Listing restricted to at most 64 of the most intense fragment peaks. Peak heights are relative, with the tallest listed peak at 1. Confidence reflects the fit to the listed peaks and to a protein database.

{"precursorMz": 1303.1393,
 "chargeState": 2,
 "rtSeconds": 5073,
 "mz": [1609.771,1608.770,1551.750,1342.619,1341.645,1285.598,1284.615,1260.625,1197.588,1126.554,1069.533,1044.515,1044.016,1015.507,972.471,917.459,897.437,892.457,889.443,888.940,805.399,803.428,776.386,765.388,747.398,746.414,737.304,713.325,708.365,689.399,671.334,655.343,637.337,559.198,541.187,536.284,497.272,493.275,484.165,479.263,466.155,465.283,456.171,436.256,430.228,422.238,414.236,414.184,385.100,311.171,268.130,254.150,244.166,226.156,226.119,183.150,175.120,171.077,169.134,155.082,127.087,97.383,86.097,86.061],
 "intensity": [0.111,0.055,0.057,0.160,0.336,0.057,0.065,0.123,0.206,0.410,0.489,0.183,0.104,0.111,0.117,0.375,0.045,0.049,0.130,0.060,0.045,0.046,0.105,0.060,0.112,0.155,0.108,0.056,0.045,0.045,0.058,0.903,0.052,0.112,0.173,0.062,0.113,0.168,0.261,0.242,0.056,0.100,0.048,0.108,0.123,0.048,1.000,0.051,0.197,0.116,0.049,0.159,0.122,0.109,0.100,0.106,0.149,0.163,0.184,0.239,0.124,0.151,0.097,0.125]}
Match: unknown

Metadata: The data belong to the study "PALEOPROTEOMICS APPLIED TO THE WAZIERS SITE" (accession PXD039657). 5 mg bone samples digested by eFASP; LC-MS/MS on U3000 RSLC nano-HPLC coupled to Orbitrap Q Exactive Plus. Recorded for this sample: material: ancient bone (Pleistocene); extract: eFASP tryptic digest. Proteolysis was carried out with trypsin. The experiment used Q Exactive Plus as its mass spectrometer.